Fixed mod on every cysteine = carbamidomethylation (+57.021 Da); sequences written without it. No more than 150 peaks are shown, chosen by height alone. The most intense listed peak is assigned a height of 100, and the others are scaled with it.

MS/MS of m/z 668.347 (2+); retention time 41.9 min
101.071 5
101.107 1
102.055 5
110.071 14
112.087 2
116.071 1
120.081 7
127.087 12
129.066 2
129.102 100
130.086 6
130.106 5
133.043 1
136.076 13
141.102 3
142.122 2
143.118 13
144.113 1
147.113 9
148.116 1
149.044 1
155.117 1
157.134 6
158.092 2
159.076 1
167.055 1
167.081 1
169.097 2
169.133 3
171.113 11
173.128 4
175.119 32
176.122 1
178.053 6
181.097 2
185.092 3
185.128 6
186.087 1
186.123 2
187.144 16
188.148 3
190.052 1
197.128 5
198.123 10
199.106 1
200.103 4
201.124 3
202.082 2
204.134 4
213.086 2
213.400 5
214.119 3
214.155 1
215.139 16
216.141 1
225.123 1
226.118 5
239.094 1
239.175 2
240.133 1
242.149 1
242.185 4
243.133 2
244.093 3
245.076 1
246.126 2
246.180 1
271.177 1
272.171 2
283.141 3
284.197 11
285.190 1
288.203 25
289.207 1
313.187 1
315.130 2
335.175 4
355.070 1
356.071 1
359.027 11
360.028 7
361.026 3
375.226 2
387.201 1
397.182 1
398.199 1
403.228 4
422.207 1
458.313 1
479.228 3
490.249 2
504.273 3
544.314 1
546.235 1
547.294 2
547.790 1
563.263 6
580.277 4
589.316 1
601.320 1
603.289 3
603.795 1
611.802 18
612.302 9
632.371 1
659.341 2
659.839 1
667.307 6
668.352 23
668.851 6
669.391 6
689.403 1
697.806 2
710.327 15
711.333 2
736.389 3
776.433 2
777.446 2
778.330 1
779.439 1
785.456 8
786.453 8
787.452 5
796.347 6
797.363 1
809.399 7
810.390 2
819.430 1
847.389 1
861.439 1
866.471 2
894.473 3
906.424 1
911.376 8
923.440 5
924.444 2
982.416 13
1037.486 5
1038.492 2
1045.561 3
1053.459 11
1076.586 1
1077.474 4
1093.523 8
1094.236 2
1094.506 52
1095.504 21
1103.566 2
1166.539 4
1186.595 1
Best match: IKGNNVFCLDR
Confidence: near certain
Modifications: only the fixed ones; Cleavages seen: 9 of 10
Peak assignments: y9 (1094.51), y1 (175.12), y9 isotope (1095.50), y10++ (611.80), y5 (710.33), y10++ isotope (612.30), y6 (809.40), imm(F) (120.08), y4 (563.26), y7 (923.44), y8 (1037.49), b2 (242.19), y9-NH3 (1077.47), y3 (403.23), y10-NH3++ (603.29), y1-NH3 (158.09), y5 isotope (711.33), y7 isotope (924.44), precursor-H2O++ (659.34), imm(R-NH3) (112.09), y8 isotope (1038.49), imm(C(cam)) (133.04), precursor-H2O++ isotope (659.84), y4-NH3 (546.24), y7-NH3 (906.42), imm(K) (101.11), y10-NH3++ isotope (603.80), y1 isotope (176.12)

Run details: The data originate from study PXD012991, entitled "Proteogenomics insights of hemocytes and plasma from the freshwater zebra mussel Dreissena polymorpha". Source organism: Dreissena polymorpha. Enzymatic digestion was performed using trypsin. Acquisition instrument: Q Exactive.